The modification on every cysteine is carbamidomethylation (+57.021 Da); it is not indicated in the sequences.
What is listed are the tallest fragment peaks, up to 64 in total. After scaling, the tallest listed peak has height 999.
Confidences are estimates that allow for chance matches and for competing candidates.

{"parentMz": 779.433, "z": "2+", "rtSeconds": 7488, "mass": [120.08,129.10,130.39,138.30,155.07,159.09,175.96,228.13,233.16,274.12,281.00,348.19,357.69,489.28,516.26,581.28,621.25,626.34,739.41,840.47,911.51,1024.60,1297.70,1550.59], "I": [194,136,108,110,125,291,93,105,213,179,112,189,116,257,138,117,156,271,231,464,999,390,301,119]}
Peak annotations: {"y(5)": 489.28, "y(6)": 626.34, "y(7)": 739.41, "y(8)": 840.47, "y(9)": 911.51, "y(10)": 1024.60, "y(12)": 1297.70, "b(3)": 348.19, "b(4)-H2O": 516.26, "a(2)": 233.16, "int. SW": 274.12, "immonium F": 120.08, "immonium W": 159.09}
Plausible peptides:
  IFSWLATIHGGSIR (0.99)
Monoisotopic mass: 1556.8463 Da
Share of listed intensity explained: 76%
Bond coverage: 8 of 13
Protein: Cytochrome c oxidase subunit 1 (COX1, P00401)
Precursor neutral mass: 1556.851 Da
Order not fixed by the main ion series: I1-F2, G10-R14

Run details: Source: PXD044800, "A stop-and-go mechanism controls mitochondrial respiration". The sample is from Saccharomyces cerevisiae. The study asks how assembly of respiratory complex IV and ATP synthase (complex V) is coordinated in yeast mitochondria, identifying the protein Mra1 as a brake on complex IV assembly. Mitochondria from wild-type and knockout yeast were analysed by complexome profiling (blue-native gel slices) and by differential label-free proteomics of triplicate mitochondrial preparations. Recorded for this sample: material: mitochondria. The proteins underwent trypsin digestion. Instrument = Orbitrap Exploris 480.